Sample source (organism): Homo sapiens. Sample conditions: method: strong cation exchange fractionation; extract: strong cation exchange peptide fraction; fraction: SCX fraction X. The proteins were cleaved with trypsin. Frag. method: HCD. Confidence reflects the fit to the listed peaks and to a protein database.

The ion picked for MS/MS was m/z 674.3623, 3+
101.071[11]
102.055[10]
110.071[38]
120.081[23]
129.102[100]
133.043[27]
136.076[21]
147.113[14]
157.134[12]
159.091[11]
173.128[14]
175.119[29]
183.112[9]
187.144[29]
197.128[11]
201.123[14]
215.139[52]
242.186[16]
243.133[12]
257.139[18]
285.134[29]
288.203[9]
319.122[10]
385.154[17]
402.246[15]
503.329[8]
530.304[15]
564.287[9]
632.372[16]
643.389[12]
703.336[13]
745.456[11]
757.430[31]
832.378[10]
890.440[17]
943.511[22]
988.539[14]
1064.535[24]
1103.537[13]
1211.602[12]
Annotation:
* 175.12 = y1 +R
* 503.33 = y4 +TVK
* 632.37 = y5 +E
* 745.46 = y6 +L
* 988.54 = y8 +DQ
* 242.19 = b2 +LK
* 101.07 = immonium Q
* 102.06 = immonium E
* 136.08 = immonium Y
Ranked matches:
  LKNAYEEALDQLETVKR as its M+1 isotope (confidence 80%)
  LKN[Deamidated]AYEEALDQLETVKR (confidence 5%)
Taxon: Homo sapiens
Observed mass: 2020.065 Da (M+1 peak)